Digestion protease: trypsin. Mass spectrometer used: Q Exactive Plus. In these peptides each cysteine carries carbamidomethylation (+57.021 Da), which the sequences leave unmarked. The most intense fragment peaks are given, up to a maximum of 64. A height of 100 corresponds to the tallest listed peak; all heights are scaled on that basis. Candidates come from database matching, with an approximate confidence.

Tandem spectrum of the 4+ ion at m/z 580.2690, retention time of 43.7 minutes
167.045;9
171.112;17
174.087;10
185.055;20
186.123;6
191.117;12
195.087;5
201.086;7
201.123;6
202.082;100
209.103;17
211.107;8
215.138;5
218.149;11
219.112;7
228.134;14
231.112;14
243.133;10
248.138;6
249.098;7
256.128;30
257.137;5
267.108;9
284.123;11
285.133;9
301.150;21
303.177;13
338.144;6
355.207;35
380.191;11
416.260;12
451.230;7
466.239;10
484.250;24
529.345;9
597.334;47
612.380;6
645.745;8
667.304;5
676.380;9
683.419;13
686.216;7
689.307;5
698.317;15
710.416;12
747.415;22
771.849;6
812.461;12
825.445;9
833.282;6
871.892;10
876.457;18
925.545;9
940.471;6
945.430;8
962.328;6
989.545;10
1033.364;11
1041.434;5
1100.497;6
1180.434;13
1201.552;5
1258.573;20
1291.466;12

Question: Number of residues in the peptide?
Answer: Number of residues: 20.

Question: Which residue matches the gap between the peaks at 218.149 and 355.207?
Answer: Delta = 137.058; match: histidine (H) (residue mass 137.059).

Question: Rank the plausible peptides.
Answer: SNVQFAEFHGTCDDILEHAK [near certain]

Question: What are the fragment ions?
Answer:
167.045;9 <none>
171.112;17 <none>
174.087;10 <a(2)>
185.055;20 <b(2)-NH3>
186.123;6 <none>
191.117;12 <int(FA-CO)>
195.087;5 <int(HG)>
201.086;7 <int(AE)>
201.123;6 <y(2)-NH3>
202.082;100 <b(2)>
209.103;17 <int(HA)>
211.107;8 <none>
215.138;5 <int(LE-CO)>
218.149;11 <y(2)>
219.112;7 <int(FA)>
228.134;14 <int(VQ)>
231.112;14 <none>
243.133;10 <int(LE)>
248.138;6 <none>
249.098;7 <int(EH-H2O)>
256.128;30 <none>
257.137;5 <int(FH-CO)>
267.108;9 <int(EH)>
284.123;11 <b(3)-NH3>
285.133;9 <int(FH)>
301.150;21 <b(3)>
303.177;13 <none>
338.144;6 <int(EHA)>
355.207;35 <y(3)>
380.191;11 <int(LEH)>
416.260;12 <none>
451.230;7 <int(LEHA)>
466.239;10 <y(4)-H2O>
484.250;24 <y(4)>
529.345;9 <none>
597.334;47 <y(5)>
612.380;6 <none>
645.745;8 <none>
667.304;5 <none>
676.380;9 <none>
683.419;13 <none>
686.216;7 <none>
689.307;5 <y(12)-H2O++>
698.317;15 <y(12)++>
710.416;12 <y(6)>
747.415;22 <none>
771.849;6 <y(13)++>
812.461;12 <none>
825.445;9 <y(7)>
833.282;6 <none>
871.892;10 <y(15)++>
876.457;18 <none>
925.545;9 <none>
940.471;6 <y(8)>
945.430;8 <y(16)++>
962.328;6 <none>
989.545;10 <none>
1033.364;11 <none>
1041.434;5 <none>
1100.497;6 <y(9)>
1180.434;13 <none>
1201.552;5 <y(10)>
1258.573;20 <y(11)>
1291.466;12 <none>

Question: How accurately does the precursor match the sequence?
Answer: With a calculated m/z of 580.2681, the error comes to +1.5 ppm.

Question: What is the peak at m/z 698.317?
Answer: The m/z 698.317 peak is y(12)++, meaning the last 12 residues (HGTCDDILEHAK), charge 2+.